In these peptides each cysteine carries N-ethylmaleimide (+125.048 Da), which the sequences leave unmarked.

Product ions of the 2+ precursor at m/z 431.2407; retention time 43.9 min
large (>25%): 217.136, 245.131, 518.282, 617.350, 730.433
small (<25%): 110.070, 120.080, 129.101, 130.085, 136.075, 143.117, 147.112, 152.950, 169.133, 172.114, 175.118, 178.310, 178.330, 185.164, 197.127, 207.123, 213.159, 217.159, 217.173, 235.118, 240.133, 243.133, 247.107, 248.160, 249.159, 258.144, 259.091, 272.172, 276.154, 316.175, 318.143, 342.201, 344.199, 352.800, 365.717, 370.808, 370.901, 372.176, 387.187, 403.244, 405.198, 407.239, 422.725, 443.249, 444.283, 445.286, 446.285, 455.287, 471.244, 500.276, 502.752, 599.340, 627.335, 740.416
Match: MLVLEEK - very strong, 99%
Modifications: none
Share of listed intensity explained: 82%
Bond coverage: 6 of 6
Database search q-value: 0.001
Measured neutral mass: 860.467 Da
Order not shown by the fragments: none
Ion assignments: y1-H2O at 129.10, y1-NH3 at 130.09, y1 at 147.11, int(LV-CO) at 185.16, int(LV) at 213.16, a2 at 217.14, int(LE) at 243.13, b2 at 245.13, y2-H2O at 258.14, int(EE) at 259.09, y2 at 276.15, int(VLE) at 342.20, b3 at 344.20, y6^2 at 365.72, int(LEE) at 372.18, y3-H2O at 387.19, y3 at 405.20, precursor-NH3^2 at 422.73, int(LVLE) at 455.29, int(VLEE) at 471.24, y4 at 518.28, y5-H2O at 599.34, y5 at 617.35, y6 at 730.43

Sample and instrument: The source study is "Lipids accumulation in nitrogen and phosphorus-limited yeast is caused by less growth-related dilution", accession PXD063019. Organisms in this study: Yarrowia lipolytica and Rhodotorula toruloides. Recorded for this sample: strain: IFO0880; material: cells; method: label-free data-dependent acquisition, Orbitrap Fusion Lumos. Cleaved with trypsin. Fragmentation was done with HCD.